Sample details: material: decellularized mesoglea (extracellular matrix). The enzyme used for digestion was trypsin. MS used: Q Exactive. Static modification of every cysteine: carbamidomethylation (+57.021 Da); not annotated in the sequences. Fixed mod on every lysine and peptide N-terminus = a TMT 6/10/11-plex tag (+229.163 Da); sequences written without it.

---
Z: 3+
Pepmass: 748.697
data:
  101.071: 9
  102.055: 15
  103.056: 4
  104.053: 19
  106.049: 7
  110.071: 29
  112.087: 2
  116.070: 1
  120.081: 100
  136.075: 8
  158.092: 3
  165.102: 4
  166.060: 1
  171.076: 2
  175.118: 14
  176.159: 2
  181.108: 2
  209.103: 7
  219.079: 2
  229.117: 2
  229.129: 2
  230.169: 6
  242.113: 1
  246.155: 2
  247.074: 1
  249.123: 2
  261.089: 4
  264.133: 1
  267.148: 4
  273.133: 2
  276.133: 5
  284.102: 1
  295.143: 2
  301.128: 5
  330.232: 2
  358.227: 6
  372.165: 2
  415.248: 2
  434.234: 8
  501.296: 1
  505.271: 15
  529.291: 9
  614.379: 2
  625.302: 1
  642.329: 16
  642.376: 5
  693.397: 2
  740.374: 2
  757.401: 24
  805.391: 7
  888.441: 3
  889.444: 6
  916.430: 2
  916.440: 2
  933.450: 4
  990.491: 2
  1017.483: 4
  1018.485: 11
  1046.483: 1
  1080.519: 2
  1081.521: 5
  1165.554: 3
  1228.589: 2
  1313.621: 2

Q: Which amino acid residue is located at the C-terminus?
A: R = arginine.

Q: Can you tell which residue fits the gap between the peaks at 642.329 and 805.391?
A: Gap 163.062: tyrosine (Y), residue mass 163.063.

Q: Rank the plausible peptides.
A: {"QGNLDMEFFQYHASTAR": "99%"}

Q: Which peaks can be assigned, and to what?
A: immonium F at 120.081, immonium H at 110.071, b5 at 757.401, immonium M at 104.053, y6 at 642.329, y5 at 505.271, immonium E at 102.055, y1 at 175.118, immonium Q at 101.071, b3 at 529.291, y4 at 434.234, immonium Y at 136.075, y7 at 805.391, int HA at 209.103, b1 at 358.227, whole tag at 230.169, b4 at 642.376, int YH at 301.128, int FQ at 276.133, b7 at 1017.483, y3-H2O++ at 165.102, y8 at 933.450, int FF-CO at 267.148, int ME at 261.089, b6 at 888.441, y1-NH3 at 158.092, b2 at 415.248, y2 at 246.155, int HA-CO at 181.108, a4 at 614.379, b5-NH3 at 740.374, int YH-CO at 273.133, int LD at 229.117, y2-NH3 at 229.129, a1 at 330.232, int YHA at 372.165, int FF at 295.143, y8-NH3 at 916.430, y9 at 1080.519, int DM-CO at 219.079, immonium R-NH3 at 112.087, a3 at 501.296, int DM at 247.074, y6-NH3 at 625.302

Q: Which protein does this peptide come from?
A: Uncharacterized protein (NEMVEDRAFT_v1g243450, A7S7W7), residues 418 to 434.

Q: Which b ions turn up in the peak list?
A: b1, b2, b3, b4, b5, b6 and b7.